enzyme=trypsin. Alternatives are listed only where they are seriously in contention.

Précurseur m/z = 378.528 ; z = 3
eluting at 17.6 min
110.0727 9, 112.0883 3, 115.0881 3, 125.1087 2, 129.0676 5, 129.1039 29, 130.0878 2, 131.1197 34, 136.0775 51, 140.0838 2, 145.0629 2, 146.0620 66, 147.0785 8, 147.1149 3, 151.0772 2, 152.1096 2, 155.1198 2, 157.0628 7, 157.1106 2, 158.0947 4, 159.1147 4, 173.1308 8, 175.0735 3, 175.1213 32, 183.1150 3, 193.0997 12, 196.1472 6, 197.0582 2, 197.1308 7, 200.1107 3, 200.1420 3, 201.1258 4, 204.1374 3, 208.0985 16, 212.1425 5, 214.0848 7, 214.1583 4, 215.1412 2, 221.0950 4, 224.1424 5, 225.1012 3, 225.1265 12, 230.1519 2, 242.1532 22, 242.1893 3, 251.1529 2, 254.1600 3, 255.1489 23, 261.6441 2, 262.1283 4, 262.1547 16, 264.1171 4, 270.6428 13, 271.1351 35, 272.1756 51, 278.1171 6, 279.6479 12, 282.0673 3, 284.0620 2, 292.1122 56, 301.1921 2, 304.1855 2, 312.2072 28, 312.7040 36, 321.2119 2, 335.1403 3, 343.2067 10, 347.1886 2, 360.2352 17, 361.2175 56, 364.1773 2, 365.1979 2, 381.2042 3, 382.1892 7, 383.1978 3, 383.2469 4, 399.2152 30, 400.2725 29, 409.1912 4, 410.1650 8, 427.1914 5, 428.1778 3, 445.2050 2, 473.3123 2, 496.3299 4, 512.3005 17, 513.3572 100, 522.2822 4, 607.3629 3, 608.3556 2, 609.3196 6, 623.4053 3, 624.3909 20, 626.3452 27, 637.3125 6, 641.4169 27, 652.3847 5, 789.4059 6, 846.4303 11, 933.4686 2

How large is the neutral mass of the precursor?
Using (m/z − 1.00728) × 3, the mass is 1132.562 Da.

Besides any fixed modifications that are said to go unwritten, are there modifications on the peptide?
Negative.

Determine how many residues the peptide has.
The peptide has 10 residues.

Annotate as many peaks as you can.
175.1213 y1 +R, 262.1547 y2 +S, 399.2152 y3 +H, 200.1107 y3^2, 512.3005 y4 +I, 626.3452 y5 +N, 789.4059 y6 +Y, 846.4303 y7 +G, 933.4686 y8 +S, 201.1258 b2 +LS, 157.1106 y1-18, 158.0947 y1-17, 381.2042 y3-18, 382.1892 y3-17, 609.3196 y5-17, 183.1150 b2-18, 173.1308 a2, 335.1403 internal GYN, 365.1979 internal NIH, 110.0727 Imm-H, 112.0883 Imm-R-17, 136.0775 Imm-Y

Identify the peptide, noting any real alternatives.
LSSGYNIHSR - 0.99

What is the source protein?
Proteasome subunit beta type-1 (Prosbeta6, P40304), residues 49 to 58.

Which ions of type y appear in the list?
y1, y2, y3, y4, y5, y6, y7 and y8.

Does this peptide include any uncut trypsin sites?
The peptide contains none.

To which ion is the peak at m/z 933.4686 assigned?
Assignment for m/z 933.4686: y8, i.e. the last 8 residues (SGYNIHSR), charge 1+.